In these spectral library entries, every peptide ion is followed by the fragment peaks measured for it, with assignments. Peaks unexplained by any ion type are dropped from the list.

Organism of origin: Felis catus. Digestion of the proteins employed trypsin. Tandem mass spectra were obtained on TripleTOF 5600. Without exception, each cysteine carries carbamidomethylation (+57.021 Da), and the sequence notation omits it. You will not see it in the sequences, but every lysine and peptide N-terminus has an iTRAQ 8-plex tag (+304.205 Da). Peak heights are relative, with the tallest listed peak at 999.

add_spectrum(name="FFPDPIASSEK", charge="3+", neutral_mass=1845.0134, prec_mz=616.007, mz_array=[189.087, 217.083, 282.181, 305.211, 424.280, 451.314, 452.277, 562.344, 571.347, 580.350, 599.345, 667.399, 696.401, 736.407, 754.419, 807.458, 811.425, 825.460, 908.482, 1021.565], intensity_array=[19, 20, 45, 89, 114, 271, 619, 44, 198, 120, 661, 89, 23, 22, 139, 27, 999, 136, 52, 30], ann=["int SE-CO", "int SE", "int PIA", "cleaved tag", "a1", "y1", "b1", "y2-H2O", "a2", "y2", "b2", "y3", "b3", "y4-H2O", "y4", "y5-H2O", "b4", "y5", "b5", "b6"])
Assignment confidence: very strong, 99%

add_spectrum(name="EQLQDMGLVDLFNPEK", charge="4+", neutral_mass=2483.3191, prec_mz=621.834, mz_array=[305.210, 339.210, 434.251, 451.314, 562.320, 580.359, 675.392, 677.404, 803.450, 918.487, 1106.548], intensity_array=[653, 146, 743, 999, 688, 278, 307, 628, 173, 296, 208], ann=["cleaved tag", "y3²⁺", "b1", "y1", "b2", "y2", "b3", "y3", "b4", "b5", "b7"])
Assignment confidence: very strong, 99%

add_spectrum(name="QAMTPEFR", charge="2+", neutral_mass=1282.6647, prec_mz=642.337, mz_array=[175.119, 305.160, 305.215, 322.191, 433.267, 504.310, 531.263, 635.357, 736.387, 780.370, 851.411, 962.504], intensity_array=[411, 205, 261, 999, 807, 355, 242, 242, 345, 341, 223, 262], ann=["y1", "y2-NH3", "cleaved tag", "y2", "b1", "b2", "y4-NH3", "b3", "b4", "y6", "y7", "b6"])
Assignment confidence: very strong, 99%